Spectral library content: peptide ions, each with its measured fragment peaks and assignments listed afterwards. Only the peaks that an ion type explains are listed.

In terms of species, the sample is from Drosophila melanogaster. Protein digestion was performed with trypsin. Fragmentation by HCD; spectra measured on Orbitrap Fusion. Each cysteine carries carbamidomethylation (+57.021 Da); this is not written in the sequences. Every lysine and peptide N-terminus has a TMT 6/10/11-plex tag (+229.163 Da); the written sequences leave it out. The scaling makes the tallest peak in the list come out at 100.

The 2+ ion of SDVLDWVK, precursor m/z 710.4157
159.091 7 imm(W)
230.169 81 cleaved tag
289.207 4 a1
302.113 3 internal DW
317.202 9 b1
376.275 61 y1
432.229 88 b2
443.213 5 internal DVLD
475.344 21 y2
503.302 11 a3
531.297 36 b3
616.386 3 a4
644.380 22 b4
661.423 57 y3
701.408 9 precursor-H2O^2+
759.407 100 b5
776.450 22 y4
889.532 12 y5
917.493 11 a6
945.487 26 b6
988.603 9 y6
1016.557 6 a7
1044.552 16 b7
1103.633 4 y7
Match confidence: secure

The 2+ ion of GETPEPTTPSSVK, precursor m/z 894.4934
171.112 4 internal TP-CO
181.097 3 internal TP-H2O
199.107 7 internal TP
227.102 6 internal PE
230.170 62 cleaved tag
259.196 3 a1
287.191 11 b1
376.275 53 y1
388.238 17 a2
416.233 61 b2
475.344 13 y2
489.286 33 a3
499.271 4 b3-H2O
517.281 63 b3
562.376 16 y3
649.407 8 y4
715.381 27 a5
728.449 5 y5-H2O
743.376 63 b5
746.460 100 y5
840.429 4 b6
847.507 19 y6
885.487 18 precursor-H2O^2+
913.479 6 a7
923.463 3 b7-H2O
941.476 13 b7
948.553 4 y7
1014.529 8 a8
1024.513 9 b8-H2O
1042.525 20 b8
1045.608 65 y8
1156.638 5 y9-H2O
1174.647 6 y9
1226.608 4 b10
1271.703 33 y10
1313.635 5 b11
1372.747 4 y11
1412.703 4 b12
Match confidence: secure

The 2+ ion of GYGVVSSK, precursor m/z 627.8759
230.169 100 cleaved tag
287.192 28 b1
376.276 41 y1
422.259 13 a2
450.255 22 b2
463.308 14 y2
507.275 56 b3
550.339 63 y3
578.348 50 a4
606.345 57 b4
649.408 30 y4
705.415 32 b5
792.443 25 b6
805.498 21 y6
968.560 16 y7
Match confidence: secure

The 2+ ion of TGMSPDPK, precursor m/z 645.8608
230.170 36 cleaved tag
303.222 4 a1
331.217 7 b1
376.275 9 y1
388.238 7 b2
473.328 100 y2
491.284 8 a3
519.279 13 b3
578.316 8 a4
588.300 2 b4-H2O
588.355 2 y3
606.311 13 b4
636.853 1 precursor-H2O^2+
685.409 6 y4
772.440 3 y5
800.380 3 b6-H2O
818.391 51 b6
960.502 4 y7
Match confidence: secure

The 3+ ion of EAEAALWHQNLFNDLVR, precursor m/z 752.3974
110.071 100 imm(H)
120.081 5 imm(F)
158.092 3 y1-NH3
159.091 62 imm(W)
175.119 23 y1
230.170 6 cleaved tag
243.108 3 internal QN
257.160 3 y2-NH3
266.124 8 internal HQ
274.187 3 y2
296.150 2 internal WH-CO
324.145 6 internal WH
331.217 2 a1
343.161 3 internal NDL
356.192 2 internal QNL
359.212 6 b1
377.145 4 internal FND
380.167 2 internal HQN
387.271 21 y3
430.249 5 b2
490.229 2 internal LFND
502.298 3 y4
531.297 3 a3
559.292 18 b3
569.298 2 b8^2+
599.316 2 y5-NH3
602.334 3 a4
616.340 5 y5
630.329 38 b4
633.326 4 b9^2+
673.372 8 a5
690.348 2 b10^2+
690.849 4 b10^2+ isotope
701.366 81 b5
763.409 12 y6
786.455 8 a6
814.450 59 b6
876.493 9 y7
972.533 6 y8-H2O
990.535 21 y8
1000.530 11 b7
1100.584 4 y9-H2O
1101.571 11 y9-NH3
1118.594 20 y9
1255.652 10 y10
1256.655 11 y10 isotope
1441.734 2 y11
1442.735 4 y11 isotope
Match confidence: secure